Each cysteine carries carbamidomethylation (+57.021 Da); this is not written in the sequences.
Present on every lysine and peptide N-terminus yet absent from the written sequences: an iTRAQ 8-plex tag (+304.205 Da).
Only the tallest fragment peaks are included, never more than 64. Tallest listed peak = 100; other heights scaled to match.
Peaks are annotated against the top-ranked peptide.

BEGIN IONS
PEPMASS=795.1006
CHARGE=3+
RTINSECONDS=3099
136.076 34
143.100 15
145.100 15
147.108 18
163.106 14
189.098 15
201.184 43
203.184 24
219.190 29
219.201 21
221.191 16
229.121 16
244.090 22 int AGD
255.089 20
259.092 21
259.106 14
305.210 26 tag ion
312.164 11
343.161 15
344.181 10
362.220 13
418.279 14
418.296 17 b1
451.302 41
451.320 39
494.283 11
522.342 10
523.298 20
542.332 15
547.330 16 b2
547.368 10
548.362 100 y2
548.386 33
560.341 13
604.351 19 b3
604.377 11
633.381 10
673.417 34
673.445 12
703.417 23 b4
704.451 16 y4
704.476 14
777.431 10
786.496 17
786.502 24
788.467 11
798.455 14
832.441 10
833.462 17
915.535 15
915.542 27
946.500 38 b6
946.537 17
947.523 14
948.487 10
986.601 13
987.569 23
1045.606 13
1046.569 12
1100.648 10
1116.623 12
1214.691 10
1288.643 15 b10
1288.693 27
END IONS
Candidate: IEGVENVAGDMFLGVPK, almost certain
Molecular formula: C93[13C]14H175N25[15N]2O31S | Calculated mass: 2382.3078 Da | Error: -11.7 ppm | Explained intensity: 23% | Backbone bonds with an ion: 8 of 16 | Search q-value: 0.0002 | Neutral mass: 2382.280 Da | Residues whose order the peaks leave open: E5-N6, V7-D10, M11-L13, G14-V15, P16-K17

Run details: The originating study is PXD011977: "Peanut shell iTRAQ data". Material from Arachis hypogaea was analysed. Enzyme: trypsin. Mass spectrometer: TripleTOF 5600.